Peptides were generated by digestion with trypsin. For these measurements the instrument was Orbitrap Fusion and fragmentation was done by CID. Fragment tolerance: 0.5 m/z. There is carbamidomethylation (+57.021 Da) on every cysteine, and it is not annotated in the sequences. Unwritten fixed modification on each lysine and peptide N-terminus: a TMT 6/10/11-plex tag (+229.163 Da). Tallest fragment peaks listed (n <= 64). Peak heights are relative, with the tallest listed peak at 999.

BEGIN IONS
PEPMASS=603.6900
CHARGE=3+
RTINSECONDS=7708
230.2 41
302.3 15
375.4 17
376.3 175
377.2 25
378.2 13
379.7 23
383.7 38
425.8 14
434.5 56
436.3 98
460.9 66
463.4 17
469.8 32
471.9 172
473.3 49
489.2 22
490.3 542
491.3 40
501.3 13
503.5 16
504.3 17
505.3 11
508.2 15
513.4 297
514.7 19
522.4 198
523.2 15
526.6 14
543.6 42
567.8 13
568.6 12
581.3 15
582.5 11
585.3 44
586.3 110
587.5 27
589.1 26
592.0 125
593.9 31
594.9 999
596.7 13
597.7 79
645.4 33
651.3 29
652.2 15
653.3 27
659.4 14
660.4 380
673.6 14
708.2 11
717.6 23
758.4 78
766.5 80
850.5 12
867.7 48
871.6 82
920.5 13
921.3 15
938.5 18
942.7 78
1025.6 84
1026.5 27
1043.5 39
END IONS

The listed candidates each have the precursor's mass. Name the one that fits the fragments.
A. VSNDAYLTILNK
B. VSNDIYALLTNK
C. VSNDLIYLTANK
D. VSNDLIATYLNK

VSNDLIATYLNK, listed as D.

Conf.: confident
Matched peaks: 594.9 -> b9-H2O^2+, 490.3 -> y2, 660.4 -> b10^2+, 513.4 -> b3-NH3 or b8-H2O^2+, 522.4 -> b8^2+, 376.3 -> y1, 471.9 -> b7^2+, 586.3 -> y3-NH3, 436.3 -> b6^2+, 1025.6 -> b8-H2O, 871.6 -> b6, 766.5 -> y4, 942.7 -> b7, 758.4 -> b5, 460.9 -> y6-H2O^2+, 434.5 -> y5^2+, 473.3 -> y2-NH3, 867.7 -> y5, 491.3 -> y2 iso1, 1043.5 -> b8, 383.7 -> y4^2+, 645.4 -> b4, 469.8 -> y6^2+, 587.5 -> y3-NH3 iso1, 1026.5 -> b8-H2O iso1, 377.2 -> y1 iso1, 717.6 -> b11^2+